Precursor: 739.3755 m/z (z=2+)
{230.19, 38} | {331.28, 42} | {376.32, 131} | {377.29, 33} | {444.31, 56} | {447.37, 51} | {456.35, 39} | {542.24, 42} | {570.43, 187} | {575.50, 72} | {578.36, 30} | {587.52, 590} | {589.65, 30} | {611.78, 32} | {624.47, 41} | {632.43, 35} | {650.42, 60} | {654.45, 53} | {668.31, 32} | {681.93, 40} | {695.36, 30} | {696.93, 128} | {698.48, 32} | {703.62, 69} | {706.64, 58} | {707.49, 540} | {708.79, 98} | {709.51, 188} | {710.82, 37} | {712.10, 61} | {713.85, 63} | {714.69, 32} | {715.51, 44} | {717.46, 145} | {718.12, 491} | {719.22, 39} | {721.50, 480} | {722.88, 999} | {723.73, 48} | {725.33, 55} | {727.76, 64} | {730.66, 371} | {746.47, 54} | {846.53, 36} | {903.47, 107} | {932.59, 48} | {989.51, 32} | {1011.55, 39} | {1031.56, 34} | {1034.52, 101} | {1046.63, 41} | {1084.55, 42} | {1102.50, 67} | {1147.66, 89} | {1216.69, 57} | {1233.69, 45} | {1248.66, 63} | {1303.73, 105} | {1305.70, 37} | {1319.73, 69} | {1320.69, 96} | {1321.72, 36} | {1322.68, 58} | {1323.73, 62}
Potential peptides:
1. (+229.16)-TLMGNWNQER (confidence 0.90)
PTMs: a TMT 6/10/11-plex tag on the N-terminus
Chemical formula: C60[13C]4H101N18[15N]O19S
Matched intensity: 16%
Protein: Cilia- and flagella-associated protein 68 (CFAP68, Q9H5F2)
Location: 68-77
Precursor neutral mass: 1476.736 Da
Order not shown by the fragments: Q8-E9
Fragment annotation: 331.28 b1, 444.31 b2, 575.50 b3, 632.43 b4, 730.66 p-H2O++, 746.47 b5, 846.53 y6, 903.47 y7, 932.59 b6, 1034.52 y8, 1046.63 b7, 1147.66 y9, 1303.73 b9

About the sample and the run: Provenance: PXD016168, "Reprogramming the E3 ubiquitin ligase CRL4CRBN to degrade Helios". The sample is from Homo sapiens. Experimental condition: run type: fraction series; strain: Jurkat; material: cells; health: T-cell acute lymphoblastic leukemia cell line; time: 4 hours; tmt channels: vehicle (DMSO) x3, ALV1 1 µM, ALV2 1 µM; fraction: 11. Digestion of the proteins employed trypsin. Run on Orbitrap Fusion Lumos, fragmented with CID. Fragment m/z values are accurate only to about 0.5.